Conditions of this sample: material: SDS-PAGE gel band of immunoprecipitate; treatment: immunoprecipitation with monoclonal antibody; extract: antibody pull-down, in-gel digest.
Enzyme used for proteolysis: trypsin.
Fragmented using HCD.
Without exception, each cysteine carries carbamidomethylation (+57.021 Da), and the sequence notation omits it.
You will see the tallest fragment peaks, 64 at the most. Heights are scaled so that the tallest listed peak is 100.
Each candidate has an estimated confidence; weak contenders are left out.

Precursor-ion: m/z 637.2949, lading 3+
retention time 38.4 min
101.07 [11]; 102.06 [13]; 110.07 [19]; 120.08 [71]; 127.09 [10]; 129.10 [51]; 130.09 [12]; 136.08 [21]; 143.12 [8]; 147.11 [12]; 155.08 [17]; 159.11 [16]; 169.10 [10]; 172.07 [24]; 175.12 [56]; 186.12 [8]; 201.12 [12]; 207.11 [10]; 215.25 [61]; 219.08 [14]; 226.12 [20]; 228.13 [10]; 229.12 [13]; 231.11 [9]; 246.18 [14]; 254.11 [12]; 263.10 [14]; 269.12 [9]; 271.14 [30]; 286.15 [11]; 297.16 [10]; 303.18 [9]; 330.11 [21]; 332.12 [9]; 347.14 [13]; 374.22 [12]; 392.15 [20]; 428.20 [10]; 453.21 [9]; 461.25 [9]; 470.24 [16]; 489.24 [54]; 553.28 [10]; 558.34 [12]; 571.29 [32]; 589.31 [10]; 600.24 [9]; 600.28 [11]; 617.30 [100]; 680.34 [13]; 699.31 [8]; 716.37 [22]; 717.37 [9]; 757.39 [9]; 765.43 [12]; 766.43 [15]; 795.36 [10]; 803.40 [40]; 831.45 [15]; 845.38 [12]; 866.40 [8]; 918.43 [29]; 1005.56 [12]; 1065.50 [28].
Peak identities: 101.07 = immonium Q; 102.06 = immonium E; 120.08 = immonium F; 172.07 = b2; 175.12 = y1; 201.12 = int VE-28; 219.08 = int AM[Oxidation]; 228.13 = int VQ; 229.12 = int VE; 254.11 = b3-17; 263.10 = int FD; 271.14 = b3; 286.15 = y2-17; 303.18 = y2; 347.14 = int QAM[Oxidation]; 374.22 = y3; 392.15 = int EFD; 453.21 = b5-17; 470.24 = b5; 489.24 = y4; 600.24 = b6-17; 600.28 = y5-17; 617.30 = y5; 699.31 = b7-17; 716.37 = y6; 803.40 = y7; 845.38 = b8; 918.43 = y8; 1065.50 = y9
Peptide: NGVQAM[Oxidation]VEFDSVQS[Formyl]AQR - high
Formula: C78H124N24O30S
Precursor error: -0.4 ppm
Cleavages seen: 12 of 16
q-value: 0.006
Neutral mass: 1908.863 Da